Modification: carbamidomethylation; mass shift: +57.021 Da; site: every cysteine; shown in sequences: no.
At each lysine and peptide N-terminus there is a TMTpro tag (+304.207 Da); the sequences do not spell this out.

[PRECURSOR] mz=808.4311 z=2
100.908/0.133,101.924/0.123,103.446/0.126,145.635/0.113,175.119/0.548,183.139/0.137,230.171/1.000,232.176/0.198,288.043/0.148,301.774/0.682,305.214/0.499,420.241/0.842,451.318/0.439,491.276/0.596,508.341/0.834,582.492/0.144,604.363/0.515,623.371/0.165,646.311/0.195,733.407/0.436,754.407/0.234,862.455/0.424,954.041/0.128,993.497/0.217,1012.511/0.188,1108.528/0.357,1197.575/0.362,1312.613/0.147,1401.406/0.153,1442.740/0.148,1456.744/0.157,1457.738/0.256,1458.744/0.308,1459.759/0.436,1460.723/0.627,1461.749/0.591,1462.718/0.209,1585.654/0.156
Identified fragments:
451.318  y1 +K
508.341  y2 +G
623.371  y3 +N(deam)
754.407  y4 +M
1012.511  y6 +EE
420.241  b1 +D
491.276  b2 +A
604.363  b3 +I
733.407  b4 +E
862.455  b5 +E
993.497  b6 +M
1108.528  b7 +N(deam)
305.214  whole tag
Sequence: DAIEEMN(deam)GK
Match confidence: 0.99
Also possible: none close
Mods: deamidation on N7
Chemical formula: C56[13C]14H116N12[15N]4O24S
Cleavages seen: 8 of 8
Observed mass: 1614.848 Da
Stretches of unproven order: none

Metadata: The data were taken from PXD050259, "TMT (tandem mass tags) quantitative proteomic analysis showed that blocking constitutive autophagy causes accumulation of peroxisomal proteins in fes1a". Organism(s): Arabidopsis thaliana. The digesting enzyme was trypsin. Instrument: Q Exactive HF, HCD.